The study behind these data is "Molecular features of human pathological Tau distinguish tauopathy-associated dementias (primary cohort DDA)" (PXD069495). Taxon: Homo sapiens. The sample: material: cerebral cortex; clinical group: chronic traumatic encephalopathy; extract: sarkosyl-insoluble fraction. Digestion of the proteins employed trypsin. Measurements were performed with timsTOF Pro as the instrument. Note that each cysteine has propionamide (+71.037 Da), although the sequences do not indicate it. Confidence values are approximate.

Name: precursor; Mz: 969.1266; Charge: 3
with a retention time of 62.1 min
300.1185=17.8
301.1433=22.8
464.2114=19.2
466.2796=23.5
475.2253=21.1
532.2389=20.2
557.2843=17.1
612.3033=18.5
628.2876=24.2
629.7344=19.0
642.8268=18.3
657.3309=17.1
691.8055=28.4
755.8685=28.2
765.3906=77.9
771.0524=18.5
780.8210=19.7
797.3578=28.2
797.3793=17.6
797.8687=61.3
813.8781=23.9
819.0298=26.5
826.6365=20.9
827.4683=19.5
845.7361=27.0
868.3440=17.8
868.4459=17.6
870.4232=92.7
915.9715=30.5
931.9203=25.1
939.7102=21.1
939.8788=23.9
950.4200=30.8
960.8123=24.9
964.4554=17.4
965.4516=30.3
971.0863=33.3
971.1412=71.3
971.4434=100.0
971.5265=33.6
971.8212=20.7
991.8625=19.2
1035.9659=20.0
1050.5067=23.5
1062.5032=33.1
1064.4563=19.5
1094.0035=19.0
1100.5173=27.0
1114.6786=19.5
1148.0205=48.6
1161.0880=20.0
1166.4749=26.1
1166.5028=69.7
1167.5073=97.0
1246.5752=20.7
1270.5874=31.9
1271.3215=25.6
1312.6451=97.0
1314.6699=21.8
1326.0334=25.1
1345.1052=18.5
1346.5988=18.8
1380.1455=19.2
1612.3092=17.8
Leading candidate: LEEMGFKDTDPDSKPFSLQETYEAK (0.90)
Modifications: none | Precursor error: +7.0 ppm | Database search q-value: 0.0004 | Precursor neutral mass: 2904.358 Da | Order taken from the database: L1-K7, T9-D10, P11-K14, P15-E20, T21-A24
Peak annotations: 1167.5073 b_10 isotope | 1312.6451 y_11 | 870.4232 y_15^2 | 1166.5028 b_10 | 1148.0205 b_20^2 | 950.4200 b_8 | 755.8685 y_13-17^2 | 797.3578 b_14^2 | 1050.5067 y_9-18 | 1035.9659 y_18^2 | 1380.1455 b_24^2 | 300.1185 internal-PDS | 964.4554 y_8-17